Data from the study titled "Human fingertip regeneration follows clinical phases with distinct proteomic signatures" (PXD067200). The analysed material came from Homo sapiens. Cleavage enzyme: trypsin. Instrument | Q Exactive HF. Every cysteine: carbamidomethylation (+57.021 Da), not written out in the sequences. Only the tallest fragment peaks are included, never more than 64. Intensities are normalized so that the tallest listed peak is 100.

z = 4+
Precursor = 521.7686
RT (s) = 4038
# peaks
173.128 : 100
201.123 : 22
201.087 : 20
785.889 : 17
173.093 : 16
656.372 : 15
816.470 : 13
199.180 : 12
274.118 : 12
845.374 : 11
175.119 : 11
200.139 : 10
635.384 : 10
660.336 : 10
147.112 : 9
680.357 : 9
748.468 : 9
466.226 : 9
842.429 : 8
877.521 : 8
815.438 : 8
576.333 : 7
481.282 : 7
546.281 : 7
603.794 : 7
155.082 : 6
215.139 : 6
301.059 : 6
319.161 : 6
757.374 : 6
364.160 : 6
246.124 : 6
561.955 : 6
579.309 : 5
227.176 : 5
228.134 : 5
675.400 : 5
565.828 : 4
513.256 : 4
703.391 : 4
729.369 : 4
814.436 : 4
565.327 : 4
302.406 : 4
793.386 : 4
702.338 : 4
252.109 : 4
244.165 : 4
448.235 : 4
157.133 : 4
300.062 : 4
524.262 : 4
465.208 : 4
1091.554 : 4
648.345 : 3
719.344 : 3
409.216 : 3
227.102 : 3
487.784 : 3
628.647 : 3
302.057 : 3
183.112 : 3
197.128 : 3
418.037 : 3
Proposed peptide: SLAELGGHLDQQVEEFRR (confidence 90%)
Modifications: none | Elemental formula: C89H142N28O30 | Precursor error: +0.3 ppm | Matched intensity: 51% | Cleavages seen: 8 of 17 | Protein match: Apolipoprotein A-IV (APOA4, P06727) | Precursor neutral mass: 2083.045 Da
Labelled peaks: [(173.093, "internal AE-CO"), (173.128, "a2"), (175.119, "y1"), (183.112, "b2-H2O"), (200.139, "internal QV-CO"), (201.087, "internal AE"), (201.123, "b2"), (228.134, "internal QV"), (244.165, "a3"), (252.109, "internal GGH"), (409.216, "y6-H2O++"), (524.262, "y13+++"), (546.281, "y8++"), (561.955, "y14+++"), (603.794, "y9++"), (628.647, "y16+++"), (660.336, "y10++"), (719.344, "y5-NH3"), (757.374, "y12++"), (785.889, "y13++"), (842.429, "y14++"), (1091.554, "y8")]